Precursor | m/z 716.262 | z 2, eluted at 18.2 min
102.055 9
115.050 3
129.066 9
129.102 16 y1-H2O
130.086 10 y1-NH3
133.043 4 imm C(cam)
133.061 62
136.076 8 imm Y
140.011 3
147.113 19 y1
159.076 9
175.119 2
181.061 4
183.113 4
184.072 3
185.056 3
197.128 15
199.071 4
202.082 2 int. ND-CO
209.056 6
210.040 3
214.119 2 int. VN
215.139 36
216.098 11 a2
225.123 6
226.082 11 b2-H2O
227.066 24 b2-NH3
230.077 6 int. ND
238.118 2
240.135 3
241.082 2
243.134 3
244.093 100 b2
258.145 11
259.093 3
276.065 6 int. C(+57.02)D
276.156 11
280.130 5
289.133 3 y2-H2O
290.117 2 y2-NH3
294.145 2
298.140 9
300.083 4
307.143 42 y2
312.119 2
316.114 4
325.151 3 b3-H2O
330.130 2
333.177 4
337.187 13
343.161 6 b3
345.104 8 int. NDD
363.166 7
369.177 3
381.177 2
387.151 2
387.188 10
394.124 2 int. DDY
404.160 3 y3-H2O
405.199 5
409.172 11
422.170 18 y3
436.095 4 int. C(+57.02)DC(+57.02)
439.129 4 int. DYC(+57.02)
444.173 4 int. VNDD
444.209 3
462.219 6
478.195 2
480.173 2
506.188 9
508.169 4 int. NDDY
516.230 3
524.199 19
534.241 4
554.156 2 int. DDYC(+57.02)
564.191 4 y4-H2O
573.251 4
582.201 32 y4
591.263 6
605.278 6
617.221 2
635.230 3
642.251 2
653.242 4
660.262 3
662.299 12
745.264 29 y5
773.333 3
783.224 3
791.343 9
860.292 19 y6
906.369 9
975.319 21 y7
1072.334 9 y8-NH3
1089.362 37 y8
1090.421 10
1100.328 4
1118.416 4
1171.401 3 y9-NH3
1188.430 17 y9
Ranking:
1. DQVNDDYC(+57.02)DC(+57.02)K	confident, 99%
Mods: carbamidomethylation on C8 and carbamidomethylation on C10
Share of listed intensity explained: 53%
Bonds covered: 9 of 10
From protein: Glucosidase 2 subunit beta (PRKCSH, P14314)
Location: 49-59
Species: Homo sapiens
Observed mass: 1430.509 Da

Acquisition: organism=Homo sapiens. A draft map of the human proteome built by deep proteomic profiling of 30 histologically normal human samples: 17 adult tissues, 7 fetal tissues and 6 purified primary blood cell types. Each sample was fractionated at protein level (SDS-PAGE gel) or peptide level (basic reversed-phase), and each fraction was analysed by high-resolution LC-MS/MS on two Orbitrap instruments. Conditions of this sample: clinical group: histologically normal; time: adult; material: adrenal gland; extract: basic reversed-phase peptide fractionation; method: basic reversed-phase fractionation, LTQ Orbitrap Velos; fraction: 08. The experiment used HCD for fragmentation.